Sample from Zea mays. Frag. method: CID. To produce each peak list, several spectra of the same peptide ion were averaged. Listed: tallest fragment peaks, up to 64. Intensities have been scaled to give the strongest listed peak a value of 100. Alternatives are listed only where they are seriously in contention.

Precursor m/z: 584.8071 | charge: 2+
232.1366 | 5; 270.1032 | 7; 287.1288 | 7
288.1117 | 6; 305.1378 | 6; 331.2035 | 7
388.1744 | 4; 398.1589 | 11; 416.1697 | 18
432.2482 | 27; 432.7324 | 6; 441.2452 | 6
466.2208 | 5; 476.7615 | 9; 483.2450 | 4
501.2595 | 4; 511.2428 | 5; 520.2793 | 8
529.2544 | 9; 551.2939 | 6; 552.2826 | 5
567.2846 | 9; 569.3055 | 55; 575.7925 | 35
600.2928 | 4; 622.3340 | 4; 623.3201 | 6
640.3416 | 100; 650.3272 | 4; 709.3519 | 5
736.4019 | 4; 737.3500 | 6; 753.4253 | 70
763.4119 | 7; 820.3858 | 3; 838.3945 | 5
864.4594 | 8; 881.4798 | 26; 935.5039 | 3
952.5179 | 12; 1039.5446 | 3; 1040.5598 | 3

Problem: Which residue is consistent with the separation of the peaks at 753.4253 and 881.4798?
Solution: The spacing comes out at 128.0545. That corresponds to glutamine (Q), residue mass 128.0586.

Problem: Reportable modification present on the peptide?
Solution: None to report.

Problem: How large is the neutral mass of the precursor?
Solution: 1167.600 Da, i.e. (m/z − 1.00728) × 2.

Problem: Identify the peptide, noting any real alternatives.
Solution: ESAQIAHTVGR, probability 0.99

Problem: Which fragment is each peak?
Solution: 232.1366 = y2, 331.2035 = y3, 432.2482 = y4, 569.3055 = y5, 640.3416 = y6, 753.4253 = y7, 881.4798 = y8, 441.2452 = y8^2+, 952.5179 = y9, 476.7615 = y9^2+, 1039.5446 = y10, 520.2793 = y10^2+, 288.1117 = b3, 416.1697 = b4, 529.2544 = b5, 600.2928 = b6, 737.3500 = b7, 838.3945 = b8, 551.2939 = y5-H2O, 552.2826 = y5-NH3, 622.3340 = y6-H2O, 623.3201 = y6-NH3, 736.4019 = y7-NH3, 864.4594 = y8-NH3, 432.7324 = y8-NH3^2+, 935.5039 = y9-NH3, 270.1032 = b3-H2O, 398.1589 = b4-H2O, 511.2428 = b5-H2O, 820.3858 = b8-H2O, 388.1744 = a4, 501.2595 = a5, 709.3519 = a7, 575.7925 = parent-H2O^2+, 287.1288 = SAQ internal, 1040.5598 = y10 iso1

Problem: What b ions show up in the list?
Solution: b3, b4, b5, b6, b7 and b8.

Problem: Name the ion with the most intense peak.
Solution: The peak at m/z 640.3416 is y6: the last 6 residues (AHTVGR), charge 1+.